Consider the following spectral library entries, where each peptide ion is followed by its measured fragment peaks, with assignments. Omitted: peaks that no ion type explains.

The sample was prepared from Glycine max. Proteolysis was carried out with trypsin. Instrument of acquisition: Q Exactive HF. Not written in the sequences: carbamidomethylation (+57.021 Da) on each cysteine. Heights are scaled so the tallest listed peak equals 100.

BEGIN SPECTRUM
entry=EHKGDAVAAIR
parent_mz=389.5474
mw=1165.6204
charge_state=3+
#,Ion m/z,Abund (%),assignment
1,620.280,8,b6-H2O
2,567.252,61,b5
3,549.243,9,b5-H2O
4,430.277,58,y4
5,359.240,25,y3
6,288.203,10,y2
7,271.177,9,y2-NH3
8,249.097,14,b2-H2O
9,175.119,47,y1
10,158.092,11,y1-NH3
11,110.072,27,Imm-H
12,102.055,16,a1
13,86.097,100,Imm-L/I
14,84.081,32,Imm-K-NH3
15,84.045,12,Imm-E-H2O
END SPECTRUM
Estimated probability: 99%

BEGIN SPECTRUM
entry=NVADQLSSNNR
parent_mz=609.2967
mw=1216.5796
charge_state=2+
#,Ion m/z,Abund (%),assignment
1,1004.470,19,y9
2,933.425,12,y8
3,818.404,5,y7
4,690.345,9,y6
5,577.269,20,y5
6,214.118,31,b2
7,186.123,100,a2
8,175.119,9,y1
9,101.071,5,Imm-Q
10,88.040,12,Imm-D
11,86.097,25,Imm-L/I
12,84.045,5,Imm-Q-NH3
END SPECTRUM
Estimated probability: 99%

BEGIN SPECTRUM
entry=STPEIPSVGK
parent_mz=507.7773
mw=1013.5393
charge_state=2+
#,Ion m/z,Abund (%),assignment
1,826.471,8,y8
2,600.371,11,y6
3,487.287,32,y5
4,413.738,8,y8^2+
5,340.187,7,int. PEI
6,227.102,35,int. PE
7,204.134,10,y2
8,199.108,11,int. TP
9,189.087,10,b2
10,171.113,6,int. TP-CO
11,161.092,17,a2
12,147.113,18,y1
13,130.086,8,y1-NH3
14,129.102,24,y1-H2O
15,102.056,10,Imm-E
16,86.097,100,Imm-L/I
17,84.081,20,Imm-K-NH3
18,84.045,10,Imm-E-H2O
19,74.061,6,Imm-T
20,72.082,42,Imm-V
END SPECTRUM
Estimated probability: 99%

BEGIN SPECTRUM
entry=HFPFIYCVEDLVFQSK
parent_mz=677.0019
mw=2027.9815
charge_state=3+
#,Ion m/z,Abund (%),assignment
1,1308.578,13,b10
2,965.481,51,y8
3,836.454,31,y7
4,805.401,40,b6
5,721.431,15,y6
6,642.335,95,b5
7,608.340,47,y5
8,529.253,47,b4
9,509.270,95,y4
10,362.202,33,y3
11,358.209,12,int. PFI
12,358.162,15,int. EDL
13,345.177,26,y3-NH3
14,344.192,13,y3-H2O
15,285.134,100,b2
16,276.134,14,int. FQ
17,257.139,34,a2
18,245.128,34,int. FP
19,234.143,49,y2
20,229.118,30,int. VE
21,217.132,13,int. FP-CO
22,201.123,16,int. VE-CO
23,147.112,27,y1
END SPECTRUM
Estimated probability: 99%